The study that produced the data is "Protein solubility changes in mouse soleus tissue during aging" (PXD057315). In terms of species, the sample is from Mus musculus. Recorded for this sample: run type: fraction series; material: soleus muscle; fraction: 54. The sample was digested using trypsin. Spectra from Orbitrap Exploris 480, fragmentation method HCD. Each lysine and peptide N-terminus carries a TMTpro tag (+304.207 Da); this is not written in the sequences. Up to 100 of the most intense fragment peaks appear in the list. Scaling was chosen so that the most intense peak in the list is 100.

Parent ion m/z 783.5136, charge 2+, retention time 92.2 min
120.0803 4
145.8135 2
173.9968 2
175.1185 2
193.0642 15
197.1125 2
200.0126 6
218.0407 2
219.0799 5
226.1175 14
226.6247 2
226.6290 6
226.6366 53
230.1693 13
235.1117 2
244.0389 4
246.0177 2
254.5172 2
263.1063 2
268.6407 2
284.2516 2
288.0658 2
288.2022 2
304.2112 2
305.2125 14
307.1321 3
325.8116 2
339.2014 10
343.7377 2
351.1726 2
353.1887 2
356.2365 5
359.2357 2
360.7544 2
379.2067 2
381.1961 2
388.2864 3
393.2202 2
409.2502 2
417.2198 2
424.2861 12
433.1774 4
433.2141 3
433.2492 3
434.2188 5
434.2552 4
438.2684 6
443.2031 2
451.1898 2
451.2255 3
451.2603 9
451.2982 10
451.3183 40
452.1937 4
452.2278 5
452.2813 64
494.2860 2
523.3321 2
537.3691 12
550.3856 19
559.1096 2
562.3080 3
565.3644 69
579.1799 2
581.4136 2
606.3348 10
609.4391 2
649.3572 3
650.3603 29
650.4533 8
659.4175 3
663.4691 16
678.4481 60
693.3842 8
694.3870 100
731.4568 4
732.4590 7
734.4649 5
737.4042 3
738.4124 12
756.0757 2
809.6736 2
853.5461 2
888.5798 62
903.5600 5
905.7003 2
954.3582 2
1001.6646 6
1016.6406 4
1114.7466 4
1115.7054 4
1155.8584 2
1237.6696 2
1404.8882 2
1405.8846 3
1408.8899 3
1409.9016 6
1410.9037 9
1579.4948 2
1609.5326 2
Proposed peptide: FIIPQIVK (firm, 99%)
Modified residues: only the fixed ones; Backbone bonds with an ion: 6 of 7; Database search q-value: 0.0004; Source protein: L-lactate dehydrogenase B chain (Ldhb, P16125); Position in protein: 120-127; Protein's organism: Mus musculus
Ions assigned: y1 = 451.32, y2 = 550.39, y3 = 663.47, y5 = 888.58, y6 = 1001.66, y7 = 1114.75, b1 = 452.28, b2 = 565.36, b3 = 678.45, b5 = 903.56, b6 = 1016.64, b7 = 1115.71, a1 = 424.29, a2 = 537.37, a3 = 650.45, int(PQ) = 226.12, int(IPQ) = 339.20, int(PQIV) = 438.27, imm(F) = 120.08, intact tag = 305.21